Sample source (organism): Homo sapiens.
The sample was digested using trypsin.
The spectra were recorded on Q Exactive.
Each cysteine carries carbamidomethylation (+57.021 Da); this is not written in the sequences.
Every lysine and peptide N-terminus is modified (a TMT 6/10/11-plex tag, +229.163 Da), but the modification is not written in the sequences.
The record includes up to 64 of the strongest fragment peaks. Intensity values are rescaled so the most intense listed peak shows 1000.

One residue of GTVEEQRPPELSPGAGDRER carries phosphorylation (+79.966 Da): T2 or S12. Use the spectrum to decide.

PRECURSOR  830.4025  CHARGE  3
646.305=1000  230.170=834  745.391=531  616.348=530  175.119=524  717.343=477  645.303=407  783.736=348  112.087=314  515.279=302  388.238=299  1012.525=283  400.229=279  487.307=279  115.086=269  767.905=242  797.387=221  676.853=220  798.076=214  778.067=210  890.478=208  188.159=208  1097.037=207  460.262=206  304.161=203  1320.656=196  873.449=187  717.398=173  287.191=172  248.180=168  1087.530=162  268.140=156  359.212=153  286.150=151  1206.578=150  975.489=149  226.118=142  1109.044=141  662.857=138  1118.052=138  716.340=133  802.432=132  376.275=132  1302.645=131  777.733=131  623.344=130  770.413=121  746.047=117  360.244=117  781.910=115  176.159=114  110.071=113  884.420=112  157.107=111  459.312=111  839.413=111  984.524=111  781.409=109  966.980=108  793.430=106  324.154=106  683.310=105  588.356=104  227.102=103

The modification is on S12: GTVEEQRPPELS[Phospho]PGAGDRER. With the modification on S12 there is a fit to b_7(2+) at 515.279, b_4 at 616.348 and b_5 at 745.391; with it on T2 there is not.

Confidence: 99%
Ions assigned: 230.170 is cleaved tag | 745.391 is b_5 | 616.348 is b_4 | 175.119 is y_1 | 112.087 is immonium R-NH3 | 515.279 is b_7(2+) | 388.238 is b_2 | 1012.525 is b_7-NH3 | 487.307 is b_3 | 767.905 is b_12-H3PO4(2+) | 676.853 is b_10(2+) | 460.262 is y_3 | 304.161 is y_2 | 873.449 is b_6 | 717.398 is a_5 | 287.191 is b_1 | 286.150 is y_2-H2O | 226.118 is int(PGA) | 360.244 is a_2 | 157.107 is y_1-H2O | 459.312 is a_3 | 839.413 is y_8-H2O | 324.154 is int(PPE) | 588.356 is a_4